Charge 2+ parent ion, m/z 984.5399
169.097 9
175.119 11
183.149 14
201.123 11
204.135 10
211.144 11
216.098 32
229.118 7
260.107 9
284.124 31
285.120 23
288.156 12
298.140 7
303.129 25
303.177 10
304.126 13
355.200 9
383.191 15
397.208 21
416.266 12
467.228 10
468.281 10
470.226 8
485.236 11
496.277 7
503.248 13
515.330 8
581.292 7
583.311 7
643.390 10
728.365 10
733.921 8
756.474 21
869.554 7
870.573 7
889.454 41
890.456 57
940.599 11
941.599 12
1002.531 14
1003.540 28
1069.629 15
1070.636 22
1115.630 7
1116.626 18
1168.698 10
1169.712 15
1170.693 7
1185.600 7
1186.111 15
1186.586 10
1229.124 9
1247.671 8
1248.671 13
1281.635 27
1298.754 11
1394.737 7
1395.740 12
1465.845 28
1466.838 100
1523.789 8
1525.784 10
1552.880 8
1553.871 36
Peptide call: SQSLSPAEVEAILQVIQR
P(correct): 99%
PTMs: none
Explained intensity: 31%
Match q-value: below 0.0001
Protein match: Rab effector Noc2 (RPH3AL, Q58D79)
Position in protein: 44-61
Organism: Bos taurus
Measured neutral mass: 1967.065 Da
Order taken from the database: S1-Q2, P6-E8
Annotated peaks:
169.097 9 ?
175.119 11 y1
183.149 14 ?
201.123 11 ?
204.135 10 ?
211.144 11 ?
216.098 32 b2
229.118 7 ?
260.107 9 ?
284.124 31 ?
285.120 23 b3-H2O
288.156 12 internal SLS
298.140 7 internal PAE
303.129 25 b3
303.177 10 y2
304.126 13 ?
355.200 9 ?
383.191 15 ?
397.208 21 internal PAEV
416.266 12 y3
467.228 10 ?
468.281 10 ?
470.226 8 ?
485.236 11 b5-H2O
496.277 7 ?
503.248 13 b5
515.330 8 y4
581.292 7 ?
583.311 7 ?
643.390 10 y5
728.365 10 ?
733.921 8 ?
756.474 21 y6
869.554 7 y7
870.573 7 ?
889.454 41 ?
890.456 57 ?
940.599 11 y8
941.599 12 y8+i
1002.531 14 ?
1003.540 28 ?
1069.629 15 y9
1070.636 22 ?
1115.630 7 ?
1116.626 18 ?
1168.698 10 y10
1169.712 15 ?
1170.693 7 ?
1185.600 7 ?
1186.111 15 ?
1186.586 10 ?
1229.124 9 ?
1247.671 8 ?
1248.671 13 ?
1281.635 27 ?
1298.754 11 ?
1394.737 7 ?
1395.740 12 ?
1465.845 28 y13
1466.838 100 ?
1523.789 8 ?
1525.784 10 ?
1552.880 8 y14
1553.871 36 ?

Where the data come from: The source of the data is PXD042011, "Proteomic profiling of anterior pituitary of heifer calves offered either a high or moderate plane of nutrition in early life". Organism: Bos taurus. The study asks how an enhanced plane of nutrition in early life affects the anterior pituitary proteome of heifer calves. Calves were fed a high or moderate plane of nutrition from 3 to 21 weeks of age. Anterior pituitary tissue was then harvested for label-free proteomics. Experimental condition: material: anterior pituitary; treatment: high plane of nutrition; time: 21 weeks of age. Protein digestion was performed with trypsin. Recorded with HCD fragmentation (instrument: Q Exactive HF).